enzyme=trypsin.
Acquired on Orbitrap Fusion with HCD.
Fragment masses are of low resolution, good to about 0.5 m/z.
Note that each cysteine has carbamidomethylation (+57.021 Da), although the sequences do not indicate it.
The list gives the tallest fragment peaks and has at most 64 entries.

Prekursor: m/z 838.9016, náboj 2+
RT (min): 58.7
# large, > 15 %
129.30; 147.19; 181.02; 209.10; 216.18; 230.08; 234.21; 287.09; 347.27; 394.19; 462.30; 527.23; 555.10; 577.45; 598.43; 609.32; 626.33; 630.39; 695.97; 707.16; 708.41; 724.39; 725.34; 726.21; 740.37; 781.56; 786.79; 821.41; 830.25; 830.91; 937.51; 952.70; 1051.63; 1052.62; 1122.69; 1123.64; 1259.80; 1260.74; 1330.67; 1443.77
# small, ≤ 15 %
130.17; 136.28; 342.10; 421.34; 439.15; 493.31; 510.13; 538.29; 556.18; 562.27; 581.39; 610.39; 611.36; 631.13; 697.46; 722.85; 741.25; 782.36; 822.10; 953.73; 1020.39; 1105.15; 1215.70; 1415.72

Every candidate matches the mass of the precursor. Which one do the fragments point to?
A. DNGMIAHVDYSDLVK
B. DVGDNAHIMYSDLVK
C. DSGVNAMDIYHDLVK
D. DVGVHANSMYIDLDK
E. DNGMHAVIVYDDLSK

Candidate E. Compare the matched b and y ions: 10 for A, 6 for B, 3 for C, 5 for D and 24 for E.

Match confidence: very high
Peak identities: immonium Y (136.28), y1 (147.19), y2-18 (216.18), b2 (230.08), y2 (234.21), b3 (287.09), y3 (347.27), y4 (462.30), a5 (527.23), b5-17 (538.29), y5 (577.45), b6-17 (609.32), b6 (626.33), y11^2+ (630.39), y12^2+ (695.97), b7-17 (708.41), y13^2+ (724.39), b7 (725.34), b7 isotope (726.21), y6 (740.37), y6 isotope (741.25), y14^2+ (781.56), b8-17 (821.41), p-18^2+ (830.25), b9 (937.51), y8 (952.70), y8 isotope (953.73), y9 (1051.63), y9 isotope (1052.62), y10 (1122.69), y10 isotope (1123.64), b11 (1215.70), y11 (1259.80), y11 isotope (1260.74), b12 (1330.67), a13 (1415.72), b13 (1443.77)